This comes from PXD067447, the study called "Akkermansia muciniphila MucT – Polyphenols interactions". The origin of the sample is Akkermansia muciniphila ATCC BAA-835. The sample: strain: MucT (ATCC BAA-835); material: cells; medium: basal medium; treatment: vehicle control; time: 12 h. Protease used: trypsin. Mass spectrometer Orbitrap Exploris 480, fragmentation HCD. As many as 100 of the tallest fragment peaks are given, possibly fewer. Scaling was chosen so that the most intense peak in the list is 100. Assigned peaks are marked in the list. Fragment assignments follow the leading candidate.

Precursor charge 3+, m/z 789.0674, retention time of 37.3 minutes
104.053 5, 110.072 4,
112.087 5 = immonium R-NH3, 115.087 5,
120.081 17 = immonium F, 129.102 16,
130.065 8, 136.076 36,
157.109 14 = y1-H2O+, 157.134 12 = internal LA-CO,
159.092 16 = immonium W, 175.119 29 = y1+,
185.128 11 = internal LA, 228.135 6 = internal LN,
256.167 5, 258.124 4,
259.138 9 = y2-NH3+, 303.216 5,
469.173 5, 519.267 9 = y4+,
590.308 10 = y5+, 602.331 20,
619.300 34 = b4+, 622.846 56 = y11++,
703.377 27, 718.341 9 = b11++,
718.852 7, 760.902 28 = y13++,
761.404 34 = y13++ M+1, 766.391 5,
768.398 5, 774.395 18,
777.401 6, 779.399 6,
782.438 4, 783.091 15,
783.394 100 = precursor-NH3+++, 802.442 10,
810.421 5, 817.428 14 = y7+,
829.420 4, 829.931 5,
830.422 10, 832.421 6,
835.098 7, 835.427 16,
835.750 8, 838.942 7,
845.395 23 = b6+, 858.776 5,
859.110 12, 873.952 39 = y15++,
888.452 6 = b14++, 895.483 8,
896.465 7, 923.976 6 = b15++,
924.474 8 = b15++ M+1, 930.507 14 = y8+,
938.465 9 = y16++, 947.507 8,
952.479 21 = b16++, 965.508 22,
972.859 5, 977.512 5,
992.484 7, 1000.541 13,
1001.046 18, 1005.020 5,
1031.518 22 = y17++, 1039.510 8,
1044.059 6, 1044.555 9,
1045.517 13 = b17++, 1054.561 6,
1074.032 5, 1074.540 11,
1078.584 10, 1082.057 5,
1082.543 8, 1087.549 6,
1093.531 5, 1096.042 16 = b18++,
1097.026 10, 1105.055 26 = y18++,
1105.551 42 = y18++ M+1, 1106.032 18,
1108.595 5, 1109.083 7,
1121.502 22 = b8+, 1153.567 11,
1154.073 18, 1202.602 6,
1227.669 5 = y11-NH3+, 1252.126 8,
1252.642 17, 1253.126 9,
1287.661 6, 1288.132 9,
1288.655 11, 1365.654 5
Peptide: RFWEPEFEGTRLNLAGWTR
Certainty: firm
Also possible: none
Modified residues: none; Formula: C109H157N31O29; Bond coverage: 13 of 18; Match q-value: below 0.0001; Protein: NADH:flavin oxidoreductase/NADH oxidase (Amuc_1951, B2UNP8); Position in protein: 264-282; Taxon: Akkermansia muciniphila; Neutral mass: 2364.180 Da; Stretches of unproven order: P5-E6, F7-E8, G9-R11, N13-L14